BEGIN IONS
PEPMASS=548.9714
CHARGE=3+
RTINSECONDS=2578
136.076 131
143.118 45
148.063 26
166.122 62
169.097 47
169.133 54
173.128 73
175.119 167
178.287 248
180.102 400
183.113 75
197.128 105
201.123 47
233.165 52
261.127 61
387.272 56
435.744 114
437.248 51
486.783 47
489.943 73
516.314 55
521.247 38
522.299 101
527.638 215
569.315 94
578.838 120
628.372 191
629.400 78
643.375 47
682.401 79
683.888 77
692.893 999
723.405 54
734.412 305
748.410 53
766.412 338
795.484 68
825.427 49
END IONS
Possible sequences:
#1 LM[+15.9949]EVIREELELVR	0.99
Mods: oxidation on M2 | Molecular formula: C71H125N19O23S | Monoisotopic mass: 1643.8916 Da | Precursor mass error: +0.4 ppm | Intensity explained: 59% | Taxon: Escherichia coli | Neutral mass: 1643.892 Da
What each peak is:
175.119 → y1
197.128 → b2-CH4SO
261.127 → b2
387.272 → y3
516.314 → y4
522.299 → y8++
527.638 → precursor-CH4SO+++
578.838 → y9++
628.372 → y10++
629.400 → y5
683.888 → y11-H2O++
692.893 → y11++
734.412 → y12-CH4SO++
766.412 → y12++

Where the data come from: This sample is of Escherichia coli origin. The study develops and validates false-discovery-rate estimation for protein-protein interactions identified by crosslinking mass spectrometry in E. coli. In this dataset, complexes affinity-purified from E. coli K12 strains with endogenously SPA-tagged RpoB, NusG or YacL were crosslinked with the photoactivatable crosslinker sulfo-SDA. Crosslinked peptides were separated by size exclusion and acquired per fraction in duplicate injections to map the binding site of YacL on RNA polymerase. Sample details: run type: fraction series; strain: K12; material: affinity pull-down eluate from cell lysate; genotype: SPA-tagged nusG; treatment: anti-FLAG pull-down, bait NusG; extract: sulfo-SDA crosslinked tryptic peptides, peptide size exclusion fraction; fraction: SEC fraction 08. Proteins were digested with trypsin. Acquisition was done on Orbitrap Fusion Lumos.